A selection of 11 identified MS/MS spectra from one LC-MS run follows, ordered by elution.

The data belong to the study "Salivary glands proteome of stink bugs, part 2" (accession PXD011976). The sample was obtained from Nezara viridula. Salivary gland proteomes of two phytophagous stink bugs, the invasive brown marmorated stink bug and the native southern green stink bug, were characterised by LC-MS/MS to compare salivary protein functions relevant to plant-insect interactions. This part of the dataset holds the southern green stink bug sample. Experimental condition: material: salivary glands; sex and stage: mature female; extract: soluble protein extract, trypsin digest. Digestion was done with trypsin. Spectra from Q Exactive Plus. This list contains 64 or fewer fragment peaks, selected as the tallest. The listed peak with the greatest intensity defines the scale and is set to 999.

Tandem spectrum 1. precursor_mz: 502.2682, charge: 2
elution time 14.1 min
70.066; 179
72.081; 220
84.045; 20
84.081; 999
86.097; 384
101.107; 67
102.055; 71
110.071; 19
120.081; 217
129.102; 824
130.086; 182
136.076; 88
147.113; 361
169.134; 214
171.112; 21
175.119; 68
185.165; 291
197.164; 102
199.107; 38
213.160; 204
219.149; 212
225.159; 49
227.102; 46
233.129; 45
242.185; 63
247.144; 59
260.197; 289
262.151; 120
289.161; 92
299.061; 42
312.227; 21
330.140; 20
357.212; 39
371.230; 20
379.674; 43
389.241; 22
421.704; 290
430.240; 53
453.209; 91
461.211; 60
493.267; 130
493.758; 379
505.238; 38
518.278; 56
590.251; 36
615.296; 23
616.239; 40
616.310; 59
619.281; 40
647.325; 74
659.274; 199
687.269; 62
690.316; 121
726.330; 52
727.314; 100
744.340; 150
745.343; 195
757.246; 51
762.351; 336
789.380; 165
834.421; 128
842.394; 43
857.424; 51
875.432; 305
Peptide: KLDEEEIK (confidence 99%)
Mods: none; Cleavages seen: 7 of 7; Protein's organism: Nezara viridula
What each peak is: 84.045 E-H2O immonium, 84.081 K-NH3 immonium, 86.097 L/I immonium, 101.107 a1, 102.055 E immonium, 129.102 y1-H2O, 130.086 y1-NH3, 147.113 y1, 225.159 b2-NH3, 242.185 b2, 260.197 y2, 357.212 b3, 371.230 y3-H2O, 389.241 y3, 493.267 parent-H2O 2+, 493.758 parent-NH3 2+, 518.278 y4, 615.296 b5, 647.325 y5, 726.330 b6-H2O, 727.314 b6-NH3, 744.340 b6, 762.351 y6, 857.424 b7, 875.432 y7

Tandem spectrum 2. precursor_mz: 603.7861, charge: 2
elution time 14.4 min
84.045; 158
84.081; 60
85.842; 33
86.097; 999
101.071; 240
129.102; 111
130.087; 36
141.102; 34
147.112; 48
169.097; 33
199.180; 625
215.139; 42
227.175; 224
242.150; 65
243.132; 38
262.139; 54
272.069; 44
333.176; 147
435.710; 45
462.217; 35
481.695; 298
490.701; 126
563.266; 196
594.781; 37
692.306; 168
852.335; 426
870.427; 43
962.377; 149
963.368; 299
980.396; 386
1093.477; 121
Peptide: ILQC(+57.02)ETEADK (confidence 99%)
Mods: carbamidomethylation on C4; Cleavages seen: 9 of 9; Protein's organism: Nezara viridula
What each peak is: 84.045 E-H2O immonium, 84.081 K-NH3 immonium, 86.097 L/I immonium, 101.071 Q immonium, 129.102 y1-H2O, 130.087 y1-NH3, 147.112 y1, 199.180 a2, 227.175 b2, 242.150 internal-LQ, 262.139 y2, 333.176 y3, 462.217 y4, 481.695 y8-H2O 2+, 490.701 y8 2+, 563.266 y5, 594.781 parent-H2O 2+, 692.306 y6, 852.335 y7, 962.377 y8-H2O, 963.368 y8-NH3, 980.396 y8, 1093.477 y9

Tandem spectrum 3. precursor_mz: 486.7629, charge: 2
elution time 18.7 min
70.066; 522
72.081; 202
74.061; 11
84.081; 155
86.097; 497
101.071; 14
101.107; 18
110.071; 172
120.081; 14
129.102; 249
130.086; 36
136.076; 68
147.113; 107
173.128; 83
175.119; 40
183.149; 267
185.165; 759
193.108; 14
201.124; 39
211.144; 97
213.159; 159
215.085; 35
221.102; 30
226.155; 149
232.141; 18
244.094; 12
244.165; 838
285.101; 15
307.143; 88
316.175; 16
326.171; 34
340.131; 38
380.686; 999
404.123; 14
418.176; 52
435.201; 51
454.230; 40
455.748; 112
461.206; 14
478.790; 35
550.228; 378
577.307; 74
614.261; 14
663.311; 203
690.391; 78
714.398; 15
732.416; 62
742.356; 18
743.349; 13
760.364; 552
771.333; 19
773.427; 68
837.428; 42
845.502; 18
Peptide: VIPIDQC(+57.02)K (confidence 99%)
Mods: carbamidomethylation on C7; Cleavages seen: 6 of 7; Protein's organism: Nezara viridula
What each peak is: 70.066 P immonium, 72.081 V immonium, 84.081 K-NH3 immonium, 86.097 L/I immonium, 101.071 Q immonium, 101.107 K immonium, 129.102 y1-H2O, 130.086 y1-NH3, 147.113 y1, 183.149 internal-IP-CO, 185.165 a2, 211.144 internal-IP, 213.159 b2, 244.094 internal-DQ, 307.143 y2, 326.171 internal-PID, 380.686 y6 2+, 404.123 internal-DQC(+57.02), 418.176 y3-NH3, 435.201 y3, 454.230 internal-PIDQ, 550.228 y4, 614.261 internal-PIDQC(+57.02), 663.311 y5, 742.356 y6-H2O, 760.364 y6

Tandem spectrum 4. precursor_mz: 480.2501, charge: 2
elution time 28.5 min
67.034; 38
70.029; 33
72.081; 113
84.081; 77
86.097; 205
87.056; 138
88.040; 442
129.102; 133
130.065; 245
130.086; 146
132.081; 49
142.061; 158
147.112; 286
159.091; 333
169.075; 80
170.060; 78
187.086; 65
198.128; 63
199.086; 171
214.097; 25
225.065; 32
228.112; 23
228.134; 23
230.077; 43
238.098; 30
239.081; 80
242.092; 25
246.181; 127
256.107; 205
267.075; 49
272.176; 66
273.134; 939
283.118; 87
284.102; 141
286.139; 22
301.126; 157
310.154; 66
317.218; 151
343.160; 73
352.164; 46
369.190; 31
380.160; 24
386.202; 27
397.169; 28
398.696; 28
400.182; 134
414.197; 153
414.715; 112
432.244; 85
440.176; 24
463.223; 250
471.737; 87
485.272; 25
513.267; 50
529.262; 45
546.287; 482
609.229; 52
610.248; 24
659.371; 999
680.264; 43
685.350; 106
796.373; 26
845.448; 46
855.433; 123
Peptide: NWINDAVK (confidence 99%)
Mods: none; Cleavages seen: 7 of 7; Protein's organism: Nezara viridula
What each peak is: 72.081 V immonium, 84.081 K-NH3 immonium, 86.097 L/I immonium, 87.056 a1, 88.040 D immonium, 129.102 y1-H2O, 130.086 y1-NH3, 147.112 y1, 159.091 W immonium, 228.134 internal-IN, 230.077 internal-ND, 246.181 y2, 273.134 a2, 283.118 b2-H2O, 284.102 b2-NH3, 286.139 internal-DAV, 301.126 b2, 317.218 y3, 343.160 internal-IND, 400.182 internal-NDAV, 414.197 internal-INDA, 414.715 y7-NH3 2+, 432.244 y4, 471.737 parent-NH3 2+, 529.262 y5-NH3, 546.287 y5, 659.371 y6, 845.448 y7

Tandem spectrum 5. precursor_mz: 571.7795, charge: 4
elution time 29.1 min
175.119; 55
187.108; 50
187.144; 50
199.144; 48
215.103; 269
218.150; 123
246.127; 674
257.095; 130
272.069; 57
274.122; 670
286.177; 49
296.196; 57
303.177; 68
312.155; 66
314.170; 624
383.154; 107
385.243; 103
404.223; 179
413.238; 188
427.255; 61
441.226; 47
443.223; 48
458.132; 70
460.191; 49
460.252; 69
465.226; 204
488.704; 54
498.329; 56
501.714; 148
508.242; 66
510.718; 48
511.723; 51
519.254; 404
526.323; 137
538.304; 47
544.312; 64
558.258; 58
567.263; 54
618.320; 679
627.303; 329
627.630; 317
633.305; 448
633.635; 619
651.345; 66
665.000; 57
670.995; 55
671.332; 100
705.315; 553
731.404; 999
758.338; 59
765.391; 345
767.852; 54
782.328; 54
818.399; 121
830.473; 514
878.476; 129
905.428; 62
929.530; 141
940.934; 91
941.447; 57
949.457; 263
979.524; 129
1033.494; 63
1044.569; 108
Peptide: IC(+57.02)IPGTHNSGMHTLNGGTAFAK (confidence 90%)
Mods: carbamidomethylation on C2; Cleavages seen: 8 of 21; Protein's organism: Nezara viridula
What each peak is: 218.150 y2, 246.127 a2, 274.122 b2, 519.254 b10 2+, 633.305 y19 3+, 633.635 y19 3+ iso1, 651.345 y7, 670.995 y20 3+, 671.332 y20 3+ iso1, 765.391 y8, 878.476 y9, 940.934 y19-NH3 2+, 949.457 y19 2+, 979.524 y10

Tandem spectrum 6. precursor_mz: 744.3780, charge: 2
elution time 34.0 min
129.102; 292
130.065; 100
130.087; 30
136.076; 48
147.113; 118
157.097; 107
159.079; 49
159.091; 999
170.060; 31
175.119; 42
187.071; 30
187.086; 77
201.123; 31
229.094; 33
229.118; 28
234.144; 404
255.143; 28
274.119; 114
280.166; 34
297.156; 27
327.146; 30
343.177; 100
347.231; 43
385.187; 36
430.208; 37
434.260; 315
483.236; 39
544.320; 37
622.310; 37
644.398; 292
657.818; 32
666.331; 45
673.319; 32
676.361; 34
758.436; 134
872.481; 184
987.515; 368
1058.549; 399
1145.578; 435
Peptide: GVWSADNNPISISK (confidence 99%)
Mods: none; Cleavages seen: 11 of 13; Protein's organism: Nezara viridula
What each peak is: 129.102 a2, 130.087 y1-NH3, 147.113 y1, 157.097 b2, 159.091 W immonium, 187.071 internal-AD, 201.123 internal-IS, 229.094 internal-NN, 234.144 y2, 274.119 internal-WS, 343.177 b3, 347.231 y3, 430.208 b4, 434.260 y4, 483.236 b5-H2O, 644.398 y6, 657.818 y12-NH3 2+, 666.331 y12 2+, 758.436 y7, 872.481 y8, 987.515 y9, 1058.549 y10, 1145.578 y11

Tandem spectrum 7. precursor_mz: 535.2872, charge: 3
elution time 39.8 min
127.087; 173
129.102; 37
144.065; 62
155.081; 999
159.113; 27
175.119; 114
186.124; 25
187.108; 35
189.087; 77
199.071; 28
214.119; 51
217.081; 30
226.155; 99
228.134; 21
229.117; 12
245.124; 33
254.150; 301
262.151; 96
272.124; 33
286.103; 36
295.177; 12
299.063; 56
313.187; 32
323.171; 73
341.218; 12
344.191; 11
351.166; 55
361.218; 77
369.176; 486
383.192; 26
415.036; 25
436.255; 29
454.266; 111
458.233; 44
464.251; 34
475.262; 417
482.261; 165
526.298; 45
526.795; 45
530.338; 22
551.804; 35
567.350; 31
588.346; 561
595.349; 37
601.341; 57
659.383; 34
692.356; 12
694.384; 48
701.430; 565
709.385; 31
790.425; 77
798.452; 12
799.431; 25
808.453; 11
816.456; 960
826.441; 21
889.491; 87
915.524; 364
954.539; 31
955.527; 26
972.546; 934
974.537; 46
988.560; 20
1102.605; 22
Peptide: DTSVVNVVMEINKR (confidence 90%)
Mods: none; Cleavages seen: 9 of 13; Protein's organism: Nezara viridula
What each peak is: 175.119 y1, 189.087 a2, 199.071 b2-H2O, 217.081 b2, 286.103 b3-H2O, 530.338 y4, 551.804 y9 2+, 601.341 y10 2+, 659.383 y5, 694.384 y12 2+, 790.425 y6, 889.491 y7, 988.560 y8, 1102.605 y9

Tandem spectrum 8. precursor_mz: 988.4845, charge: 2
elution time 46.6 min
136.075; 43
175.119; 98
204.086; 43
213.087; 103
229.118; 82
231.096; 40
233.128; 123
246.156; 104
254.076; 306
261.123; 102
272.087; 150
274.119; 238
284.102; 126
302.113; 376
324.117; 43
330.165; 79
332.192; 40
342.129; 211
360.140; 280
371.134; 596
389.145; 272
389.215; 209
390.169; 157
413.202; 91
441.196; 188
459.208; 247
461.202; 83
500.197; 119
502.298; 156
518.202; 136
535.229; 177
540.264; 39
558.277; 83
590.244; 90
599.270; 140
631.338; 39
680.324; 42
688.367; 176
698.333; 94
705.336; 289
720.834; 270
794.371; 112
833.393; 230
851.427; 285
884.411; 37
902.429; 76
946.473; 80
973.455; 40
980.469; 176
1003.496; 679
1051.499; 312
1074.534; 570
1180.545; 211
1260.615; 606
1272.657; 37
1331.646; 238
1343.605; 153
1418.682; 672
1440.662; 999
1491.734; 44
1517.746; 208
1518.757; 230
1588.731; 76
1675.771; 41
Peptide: ETEVVSAWAGLQGLC(+57.02)EAR (confidence 99%)
Mods: carbamidomethylation on C15; Cleavages seen: 14 of 17; Protein's organism: Nezara viridula
What each peak is: 175.119 y1, 213.087 b2-H2O, 229.118 internal-EV, 231.096 b2, 246.156 y2, 330.165 internal-TEV, 342.129 b3-H2O, 360.140 b3, 441.196 b4-H2O, 459.208 b4, 518.202 y4-NH3, 535.229 y4, 540.264 b5-H2O, 558.277 b5, 698.333 b7-H2O, 705.336 y6, 833.393 y7, 884.411 b8-H2O, 902.429 b8, 946.473 y8, 973.455 b9, 1003.496 y9, 1074.534 y10, 1260.615 y11, 1331.646 y12, 1418.682 y13, 1517.746 y14, 1518.757 y14 iso1

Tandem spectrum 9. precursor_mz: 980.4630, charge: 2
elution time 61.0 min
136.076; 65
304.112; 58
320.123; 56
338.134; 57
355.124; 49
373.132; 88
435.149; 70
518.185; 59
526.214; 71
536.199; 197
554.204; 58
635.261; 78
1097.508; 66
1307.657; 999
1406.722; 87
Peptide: TDSSYVPISDMFDLLEK (confidence 90%)
Mods: none; Cleavages seen: 4 of 16; Protein's organism: Nezara viridula
What each peak is: 136.076 Y immonium, 304.112 b3, 320.123 internal-SSY-H2O, 338.134 internal-SSY, 373.132 b4-H2O, 526.214 a5, 536.199 b5-H2O, 554.204 b5, 635.261 b6-H2O, 1097.508 y9, 1307.657 y11, 1406.722 y12

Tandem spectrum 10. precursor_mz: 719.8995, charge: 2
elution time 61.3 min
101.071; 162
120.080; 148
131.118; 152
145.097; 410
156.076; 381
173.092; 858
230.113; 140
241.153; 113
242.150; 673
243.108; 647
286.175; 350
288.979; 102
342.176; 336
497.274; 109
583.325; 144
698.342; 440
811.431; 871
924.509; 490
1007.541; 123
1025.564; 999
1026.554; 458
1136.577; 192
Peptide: TALQTILDQLVSH (confidence 99%)
Mods: none; Cleavages seen: 10 of 12; Protein's organism: Nezara viridula
What each peak is: 101.071 Q immonium, 145.097 a2, 156.076 y1, 173.092 b2, 230.113 internal-QT, 242.150 internal-LQ, 243.108 y2, 286.175 b3, 342.176 y3, 497.274 b5-H2O, 583.325 y5, 698.342 y6, 811.431 y7, 924.509 y8, 1007.541 y9-H2O, 1025.564 y9

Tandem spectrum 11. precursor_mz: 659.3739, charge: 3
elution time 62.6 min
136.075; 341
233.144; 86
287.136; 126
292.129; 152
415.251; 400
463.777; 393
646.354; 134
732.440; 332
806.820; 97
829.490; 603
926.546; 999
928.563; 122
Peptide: SAQLFVYQLPPPISIFR (confidence 90%)
Mods: none; Cleavages seen: 5 of 16; Protein's organism: Nezara viridula
What each peak is: 136.075 Y immonium, 287.136 b3, 292.129 internal-YQ, 415.251 y7 2+, 463.777 y8 2+, 646.354 b6, 732.440 y6, 829.490 y7, 926.546 y8